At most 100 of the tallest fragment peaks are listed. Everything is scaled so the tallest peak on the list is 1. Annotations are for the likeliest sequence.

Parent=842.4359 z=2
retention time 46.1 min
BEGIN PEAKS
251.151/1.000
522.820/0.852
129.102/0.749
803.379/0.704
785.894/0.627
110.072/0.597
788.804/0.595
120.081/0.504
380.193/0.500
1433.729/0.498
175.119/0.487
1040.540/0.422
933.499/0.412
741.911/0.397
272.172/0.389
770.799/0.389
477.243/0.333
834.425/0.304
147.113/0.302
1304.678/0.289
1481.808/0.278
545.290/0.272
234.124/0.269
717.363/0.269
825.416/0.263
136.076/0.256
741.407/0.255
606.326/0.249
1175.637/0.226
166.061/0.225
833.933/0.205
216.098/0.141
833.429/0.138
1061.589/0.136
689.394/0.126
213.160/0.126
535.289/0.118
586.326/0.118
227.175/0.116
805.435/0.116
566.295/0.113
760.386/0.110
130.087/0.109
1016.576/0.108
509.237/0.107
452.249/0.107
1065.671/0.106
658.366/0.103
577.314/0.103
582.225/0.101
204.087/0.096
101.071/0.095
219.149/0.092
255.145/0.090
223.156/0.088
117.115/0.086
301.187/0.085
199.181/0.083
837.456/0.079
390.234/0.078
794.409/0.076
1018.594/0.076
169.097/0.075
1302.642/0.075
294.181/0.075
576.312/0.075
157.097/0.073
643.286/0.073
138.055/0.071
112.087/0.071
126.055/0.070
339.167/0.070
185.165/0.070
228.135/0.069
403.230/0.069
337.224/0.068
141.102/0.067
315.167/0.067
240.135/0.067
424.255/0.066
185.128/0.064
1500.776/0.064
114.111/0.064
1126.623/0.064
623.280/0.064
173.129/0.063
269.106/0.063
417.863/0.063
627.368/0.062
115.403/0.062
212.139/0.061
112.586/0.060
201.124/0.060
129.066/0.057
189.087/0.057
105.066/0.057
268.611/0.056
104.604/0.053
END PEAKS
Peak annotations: 175.12: y1 +R, 272.17: y2 +P, 545.29: y4 +C(+57.02)I, 658.37: y5 +L, 805.44: y6 +F, 933.50: y7 +Q, 1061.59: y8 +K, 1175.64: y9 +N, 1304.68: y10 +E, 1433.73: y11 +E, 717.36: y11++, 785.89: y12++ +H, 251.15: b2 +LH, 380.19: b3 +E, 509.24: b4 +E, 623.28: b5 +N, 255.15: y2-NH3, 223.16: a2, 833.43: prec-H2O++, 101.07: immonium Q, 110.07: immonium H, 112.09: immonium R-NH3, 120.08: immonium F, 833.93: prec-H2O++ isotope
Call: LHEENKQFLC(+57.02)IPR, probability 0.99
Molecular formula: C74H118N22O21S | Precursor error: +0.6 ppm | Protein match: Large subunit GTPase 1 homolog (LSG1, Q9H089) | Stretches of unproven order: C10-I11

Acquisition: Taxonomy: Homo sapiens. Sample details: material: kidney tissue; method: LC-MS/MS, Q Exactive HF. The proteins were cleaved with trypsin. The experiment used HCD for fragmentation.